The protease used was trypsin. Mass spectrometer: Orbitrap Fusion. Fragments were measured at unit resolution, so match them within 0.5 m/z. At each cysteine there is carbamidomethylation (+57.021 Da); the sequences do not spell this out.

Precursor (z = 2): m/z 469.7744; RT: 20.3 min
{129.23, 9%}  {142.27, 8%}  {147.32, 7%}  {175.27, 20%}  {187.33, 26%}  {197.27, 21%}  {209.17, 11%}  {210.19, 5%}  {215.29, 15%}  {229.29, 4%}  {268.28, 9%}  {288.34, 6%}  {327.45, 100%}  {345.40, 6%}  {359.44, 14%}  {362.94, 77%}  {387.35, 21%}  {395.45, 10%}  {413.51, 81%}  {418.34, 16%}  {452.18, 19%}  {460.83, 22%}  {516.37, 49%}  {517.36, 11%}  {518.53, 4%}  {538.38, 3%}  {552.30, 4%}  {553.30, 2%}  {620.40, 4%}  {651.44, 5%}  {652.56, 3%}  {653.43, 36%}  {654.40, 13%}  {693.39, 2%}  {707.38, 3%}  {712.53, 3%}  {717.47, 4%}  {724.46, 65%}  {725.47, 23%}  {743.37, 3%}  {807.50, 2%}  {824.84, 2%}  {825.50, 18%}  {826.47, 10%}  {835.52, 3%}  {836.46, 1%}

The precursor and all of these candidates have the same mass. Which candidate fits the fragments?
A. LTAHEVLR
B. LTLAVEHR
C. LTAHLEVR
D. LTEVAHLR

LTAHEVLR, candidate A. Matched ions (b and y): 13 for A, 6 for B, 10 for C and 8 for D.

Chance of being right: 0.99
Ions assigned:
* 175.27 = y1
* 187.33 = a2
* 197.27 = b2-H2O
* 215.29 = b2
* 268.28 = b3-H2O
* 288.34 = y2
* 327.45 = y5(2+)
* 362.94 = y6(2+)
* 387.35 = y3
* 413.51 = y7(2+)
* 460.83 = p-H2O(2+)
* 516.37 = y4
* 517.36 = y4+i
* 552.30 = b5
* 651.44 = b6
* 653.43 = y5
* 654.40 = y5+i
* 707.38 = y6-NH3
* 724.46 = y6
* 725.47 = y6+i
* 807.50 = y7-H2O
* 825.50 = y7
* 826.47 = y7+i